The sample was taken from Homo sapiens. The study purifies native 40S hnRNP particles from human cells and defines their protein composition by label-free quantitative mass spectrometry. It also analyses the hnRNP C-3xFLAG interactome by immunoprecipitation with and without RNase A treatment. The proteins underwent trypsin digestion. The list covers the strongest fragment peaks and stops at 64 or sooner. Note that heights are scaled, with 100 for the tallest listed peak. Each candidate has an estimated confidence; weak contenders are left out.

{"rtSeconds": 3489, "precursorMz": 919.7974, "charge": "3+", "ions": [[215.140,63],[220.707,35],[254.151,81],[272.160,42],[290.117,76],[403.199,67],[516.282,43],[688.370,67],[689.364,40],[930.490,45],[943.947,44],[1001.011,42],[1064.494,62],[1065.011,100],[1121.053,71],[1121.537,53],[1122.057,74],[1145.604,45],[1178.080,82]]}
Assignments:
688.370 y6
930.490 y8
943.947 y16²⁺
1065.011 y18²⁺
1121.537 y19²⁺
1178.080 y20²⁺
215.140 b2
272.160 b3
403.199 b4
516.282 b5
254.151 b3-H2O
290.117 TGM internal
Plausible peptides:
* ITGMLLEIDN[Deamidated]SELLHM[Oxidation]LESPESLR	0.75
Precursor neutral mass: 2756.370 Da